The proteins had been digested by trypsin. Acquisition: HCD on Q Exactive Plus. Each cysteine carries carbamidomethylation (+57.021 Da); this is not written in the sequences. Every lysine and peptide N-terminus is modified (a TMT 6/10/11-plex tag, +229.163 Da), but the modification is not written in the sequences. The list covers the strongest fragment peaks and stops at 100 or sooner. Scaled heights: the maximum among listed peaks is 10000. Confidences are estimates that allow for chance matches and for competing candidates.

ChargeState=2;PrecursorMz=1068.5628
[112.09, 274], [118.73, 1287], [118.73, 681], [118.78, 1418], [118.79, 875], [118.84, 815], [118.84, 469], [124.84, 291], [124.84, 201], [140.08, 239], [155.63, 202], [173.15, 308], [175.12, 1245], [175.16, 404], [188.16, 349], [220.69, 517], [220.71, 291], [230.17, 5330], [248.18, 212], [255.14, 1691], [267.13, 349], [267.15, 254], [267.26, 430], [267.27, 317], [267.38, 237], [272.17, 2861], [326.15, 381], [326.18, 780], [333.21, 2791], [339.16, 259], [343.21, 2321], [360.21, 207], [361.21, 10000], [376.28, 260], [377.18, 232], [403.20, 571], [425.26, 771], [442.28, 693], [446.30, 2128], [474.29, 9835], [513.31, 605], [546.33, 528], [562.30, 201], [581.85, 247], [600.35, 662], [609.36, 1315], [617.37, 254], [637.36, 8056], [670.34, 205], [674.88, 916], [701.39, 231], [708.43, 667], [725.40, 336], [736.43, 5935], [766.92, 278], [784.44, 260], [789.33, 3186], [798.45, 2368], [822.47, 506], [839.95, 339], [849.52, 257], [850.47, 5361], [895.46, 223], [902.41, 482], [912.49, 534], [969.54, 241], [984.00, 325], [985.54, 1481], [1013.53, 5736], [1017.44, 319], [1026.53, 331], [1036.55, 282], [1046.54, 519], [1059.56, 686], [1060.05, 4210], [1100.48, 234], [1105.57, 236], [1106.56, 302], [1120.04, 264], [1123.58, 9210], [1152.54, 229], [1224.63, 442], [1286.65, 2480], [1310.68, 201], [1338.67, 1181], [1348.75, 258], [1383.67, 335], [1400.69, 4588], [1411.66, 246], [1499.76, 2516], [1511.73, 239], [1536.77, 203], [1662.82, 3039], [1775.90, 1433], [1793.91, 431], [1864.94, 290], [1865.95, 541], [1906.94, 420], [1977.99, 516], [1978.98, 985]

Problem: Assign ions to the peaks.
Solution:
mz,ion
112.09,imm R-NH3
175.12,y1
230.17,whole tag
255.14,y2-NH3
272.17,y2
326.15,PNN internal
326.18,y3-NH3
333.21,a1
343.21,y3
361.21,b1
377.18,YVN internal
442.28,y4
446.30,a2
474.29,b2
513.31,y5
562.30,y11++
600.35,y6
609.36,a3
637.36,b3
701.39,y7
708.43,a4
736.43,b4
798.45,y8
822.47,a5
850.47,b5
895.46,y9-NH3
912.49,y9
985.54,a6
1013.53,b6
1026.53,y10
1059.56,precursor-H2O++
1060.05,precursor-NH3++
1105.57,y11-H2O
1106.56,y11-NH3
1123.58,y11
1224.63,b8
1286.65,y12
1310.68,a9
1338.67,b9
1383.67,y13-NH3
1400.69,y13
1499.76,y14
1536.77,b11
1662.82,y15
1775.90,y16
1793.91,b14
1864.94,b15
1865.95,b15 M+1

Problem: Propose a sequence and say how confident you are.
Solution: MIYVNYPNNPTSAVAPR
Confidence: 99%